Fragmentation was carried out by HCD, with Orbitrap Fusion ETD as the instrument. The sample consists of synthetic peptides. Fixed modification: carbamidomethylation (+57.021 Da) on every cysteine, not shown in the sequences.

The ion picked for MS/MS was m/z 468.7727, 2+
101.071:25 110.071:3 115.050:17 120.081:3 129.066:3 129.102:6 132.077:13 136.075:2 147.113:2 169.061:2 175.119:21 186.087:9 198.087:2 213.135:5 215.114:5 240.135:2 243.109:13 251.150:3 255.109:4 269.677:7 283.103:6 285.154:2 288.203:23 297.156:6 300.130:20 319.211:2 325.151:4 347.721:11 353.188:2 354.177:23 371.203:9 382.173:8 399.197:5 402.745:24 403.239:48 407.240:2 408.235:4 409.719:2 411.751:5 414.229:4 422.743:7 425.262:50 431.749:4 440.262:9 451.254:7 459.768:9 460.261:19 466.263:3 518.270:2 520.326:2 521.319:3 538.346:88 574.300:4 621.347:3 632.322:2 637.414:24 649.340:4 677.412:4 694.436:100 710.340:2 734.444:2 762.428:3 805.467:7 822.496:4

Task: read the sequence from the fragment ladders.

The precursor at m/z 468.7727 with charge 2+ has a neutral mass of 935.531 Da.

y ladder, read from the C-terminal end, beginning with water plus a proton (19.018):
y1 175.119: +156.101 = R
y2 288.203: +113.084 = L/I
y3 425.262: +137.059 = H
y4 538.346: +113.084 = L/I
y5 637.414: +99.068 = V
y6 694.436: +57.022 = G
y7 822.496: +128.060 = Q
What is left from the last y ion to MH+: 114.04 = perhaps N, or G + G

b ladder, read from the N-terminal end, beginning with a proton (1.007):
b? 115.050: +114.043 = perhaps N, or G + G
b? 243.109: +128.059 = Q
b? 300.130: +57.021 = G
b? 399.197: +99.067 = V
b? 649.340: +250.143 = possibly H + L/I (order not shown)
b? 762.428: +113.088 = L/I
Beyond the last b ion, up to the whole peptide (MH+, less water): 156.10 = R

These steps get as far as <114.043>QGVLHLR, leaving the gaps open. L stands for leucine or isoleucine, which have the same mass.

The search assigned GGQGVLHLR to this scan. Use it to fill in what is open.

114.043 = GG (calculated 114.043)
Whole peptide: calculated 935.530 Da, measured 935.531.

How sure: near certain, 99%
Peak assignments:
y1 175.119
y2 288.203
y3 425.262
y4 538.346
y4 2+ 269.677
y5 637.414
y5 2+ 319.211
y6 694.436
y6 2+ 347.721
y7 822.496
y7 2+ 411.751
y8 2+ 440.262
b2 115.050
b3 243.109
b4 300.130
b5 399.197
b7 649.340
b8 762.428
y3-NH3 408.235
y4-NH3 521.319
y6-NH3 677.412
y7-NH3 805.467
y7-NH3 2+ 403.239
y8-NH3 2+ 431.749
b4-NH3 283.103
b5-NH3 382.173
a3 215.114
a5 371.203
a7 621.347
prec-H2O 2+ 459.768
prec-NH3 2+ 460.261
internal GQ 186.087
internal LH 251.150
internal QGV 285.154
internal GVLH 407.240
Q immonium 101.071
H immonium 110.071